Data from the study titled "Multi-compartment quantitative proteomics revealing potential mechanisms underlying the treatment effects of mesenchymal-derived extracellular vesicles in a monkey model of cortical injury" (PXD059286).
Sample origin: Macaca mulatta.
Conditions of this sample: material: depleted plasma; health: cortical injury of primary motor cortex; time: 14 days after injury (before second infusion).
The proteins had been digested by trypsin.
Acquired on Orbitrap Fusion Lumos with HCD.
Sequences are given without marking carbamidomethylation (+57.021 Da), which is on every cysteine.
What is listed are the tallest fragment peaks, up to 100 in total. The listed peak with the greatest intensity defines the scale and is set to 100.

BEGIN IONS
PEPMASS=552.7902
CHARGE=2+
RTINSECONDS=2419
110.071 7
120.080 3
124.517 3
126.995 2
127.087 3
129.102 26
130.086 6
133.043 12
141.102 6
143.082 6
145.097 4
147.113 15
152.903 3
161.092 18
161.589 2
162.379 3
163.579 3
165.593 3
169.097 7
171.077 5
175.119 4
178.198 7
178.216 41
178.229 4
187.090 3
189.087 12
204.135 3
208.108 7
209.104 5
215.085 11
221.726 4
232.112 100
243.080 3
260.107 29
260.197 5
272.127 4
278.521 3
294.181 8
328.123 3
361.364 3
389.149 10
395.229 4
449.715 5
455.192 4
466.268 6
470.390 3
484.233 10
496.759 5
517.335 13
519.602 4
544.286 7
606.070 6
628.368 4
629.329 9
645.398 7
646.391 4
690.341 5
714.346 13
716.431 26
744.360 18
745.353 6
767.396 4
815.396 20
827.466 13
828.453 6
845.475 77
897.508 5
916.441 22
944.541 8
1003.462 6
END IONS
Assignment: CVEAQGSLLK, probability 99%
Mods: only the fixed ones; Formula: C46H81N13O16S; Precursor mass error: +1.2 ppm; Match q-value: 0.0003; Measured neutral mass: 1103.566 Da
Assigned peaks: 129.102 [y1-18]; 130.086 [y1-17]; 133.043 [a1]; 147.113 [y1]; 232.112 [a2]; 260.107 [b2]; 260.197 [y2]; 389.149 [b3]; 517.335 [y5]; 628.368 [y6-17]; 645.398 [y6]; 716.431 [y7]; 827.466 [y8-18]; 828.453 [y8-17]; 845.475 [y8]; 944.541 [y9]